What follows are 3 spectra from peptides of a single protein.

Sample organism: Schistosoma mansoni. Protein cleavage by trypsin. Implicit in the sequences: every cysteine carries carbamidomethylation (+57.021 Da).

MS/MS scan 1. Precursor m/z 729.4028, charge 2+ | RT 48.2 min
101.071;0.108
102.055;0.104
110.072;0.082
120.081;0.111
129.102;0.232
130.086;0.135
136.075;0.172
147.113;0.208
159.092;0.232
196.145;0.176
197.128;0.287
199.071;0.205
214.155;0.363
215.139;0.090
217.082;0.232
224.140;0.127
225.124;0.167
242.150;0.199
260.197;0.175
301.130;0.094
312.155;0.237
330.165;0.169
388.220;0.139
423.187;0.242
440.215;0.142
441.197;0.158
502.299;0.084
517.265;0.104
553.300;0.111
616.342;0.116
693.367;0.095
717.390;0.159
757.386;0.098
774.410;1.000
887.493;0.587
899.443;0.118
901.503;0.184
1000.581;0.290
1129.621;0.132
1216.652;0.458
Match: QLSELLGTNNQLK (high, 99%)
Peaks accounted for:
101.071;0.108 = a1
102.055;0.104 = immonium E
110.072;0.082 = ?
120.081;0.111 = ?
129.102;0.232 = y1-H2O
130.086;0.135 = y1-NH3
136.075;0.172 = ?
147.113;0.208 = y1
159.092;0.232 = ?
196.145;0.176 = ?
197.128;0.287 = ?
199.071;0.205 = internal SE-H2O
214.155;0.363 = a2
215.139;0.090 = ?
217.082;0.232 = internal SE
224.140;0.127 = b2-H2O
225.124;0.167 = b2-NH3
242.150;0.199 = b2
260.197;0.175 = y2
301.130;0.094 = ?
312.155;0.237 = b3-NH3
330.165;0.169 = internal LSE
388.220;0.139 = ?
423.187;0.242 = ?
440.215;0.142 = b4-H2O
441.197;0.158 = b4-NH3
502.299;0.084 = y4
517.265;0.104 = ?
553.300;0.111 = b5-H2O
616.342;0.116 = y5
693.367;0.095 = ?
717.390;0.159 = y6
757.386;0.098 = y7-NH3
774.410;1.000 = y7
887.493;0.587 = y8
899.443;0.118 = ?
901.503;0.184 = ?
1000.581;0.290 = y9
1129.621;0.132 = y10
1216.652;0.458 = y11

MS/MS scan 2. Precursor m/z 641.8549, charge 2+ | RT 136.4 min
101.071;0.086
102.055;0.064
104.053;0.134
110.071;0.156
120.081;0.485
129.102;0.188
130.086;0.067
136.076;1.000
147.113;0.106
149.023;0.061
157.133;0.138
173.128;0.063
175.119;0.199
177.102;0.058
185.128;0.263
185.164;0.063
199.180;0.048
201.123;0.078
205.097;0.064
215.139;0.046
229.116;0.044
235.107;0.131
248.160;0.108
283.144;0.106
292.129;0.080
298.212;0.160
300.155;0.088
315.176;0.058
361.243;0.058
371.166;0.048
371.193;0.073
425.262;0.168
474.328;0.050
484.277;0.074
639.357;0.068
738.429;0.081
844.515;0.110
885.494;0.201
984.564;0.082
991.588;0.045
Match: GAYFGELALITK (high, 99%)
Peaks accounted for:
101.071;0.086 = a2
102.055;0.064 = immonium E
104.053;0.134 = ?
110.071;0.156 = ?
120.081;0.485 = immonium F
129.102;0.188 = y1-H2O
130.086;0.067 = y1-NH3
136.076;1.000 = immonium Y
147.113;0.106 = y1
149.023;0.061 = ?
157.133;0.138 = internal LA-CO
173.128;0.063 = ?
175.119;0.199 = ?
177.102;0.058 = internal FG-CO
185.128;0.263 = internal LA
185.164;0.063 = ?
199.180;0.048 = ?
201.123;0.078 = ?
205.097;0.064 = internal FG
215.139;0.046 = internal IT
229.116;0.044 = ?
235.107;0.131 = internal AY
248.160;0.108 = y2
283.144;0.106 = ?
292.129;0.080 = b3
298.212;0.160 = internal LAL
300.155;0.088 = internal GEL
315.176;0.058 = ?
361.243;0.058 = y3
371.166;0.048 = ?
371.193;0.073 = internal GELA
425.262;0.168 = ?
474.328;0.050 = y4
484.277;0.074 = ?
639.357;0.068 = ?
738.429;0.081 = ?
844.515;0.110 = y8
885.494;0.201 = ?
984.564;0.082 = ?
991.588;0.045 = y9

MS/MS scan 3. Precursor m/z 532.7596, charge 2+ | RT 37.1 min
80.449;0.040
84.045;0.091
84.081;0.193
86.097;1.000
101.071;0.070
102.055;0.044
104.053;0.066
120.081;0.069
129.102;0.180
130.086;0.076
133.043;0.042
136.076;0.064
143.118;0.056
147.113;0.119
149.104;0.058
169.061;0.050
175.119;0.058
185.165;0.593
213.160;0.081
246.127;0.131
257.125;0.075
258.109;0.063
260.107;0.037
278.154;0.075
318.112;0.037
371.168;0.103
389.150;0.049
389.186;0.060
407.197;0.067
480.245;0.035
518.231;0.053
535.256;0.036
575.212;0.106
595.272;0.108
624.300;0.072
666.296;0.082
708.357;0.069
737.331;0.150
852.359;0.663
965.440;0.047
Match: VIDAMQEMK (high, 99%)
Peaks accounted for:
80.449;0.040 = ?
84.045;0.091 = immonium E-H2O
84.081;0.193 = immonium K-NH3
86.097;1.000 = immonium L/I
101.071;0.070 = immonium Q
102.055;0.044 = immonium E
104.053;0.066 = immonium M
120.081;0.069 = ?
129.102;0.180 = y1-H2O
130.086;0.076 = y1-NH3
133.043;0.042 = ?
136.076;0.064 = ?
143.118;0.056 = ?
147.113;0.119 = y1
149.104;0.058 = ?
169.061;0.050 = ?
175.119;0.058 = ?
185.165;0.593 = a2
213.160;0.081 = b2
246.127;0.131 = ?
257.125;0.075 = ?
258.109;0.063 = internal QE
260.107;0.037 = internal MQ
278.154;0.075 = y2
318.112;0.037 = internal DAM
371.168;0.103 = ?
389.150;0.049 = internal MQE
389.186;0.060 = y3-H2O
407.197;0.067 = y3
480.245;0.035 = ?
518.231;0.053 = y4-NH3
535.256;0.036 = y4
575.212;0.106 = ?
595.272;0.108 = ?
624.300;0.072 = ?
666.296;0.082 = y5
708.357;0.069 = ?
737.331;0.150 = y6
852.359;0.663 = y7
965.440;0.047 = y8

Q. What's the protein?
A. cAMP-dependent protein kinase type II regulatory subunit (A0A3Q0KLT7).

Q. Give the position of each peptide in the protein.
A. VIDAMQEMK (110-118), GAYFGELALITK (289-300), QLSELLGTNNQLK (344-356).

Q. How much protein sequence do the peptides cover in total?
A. 34 out of 363 residues (9%).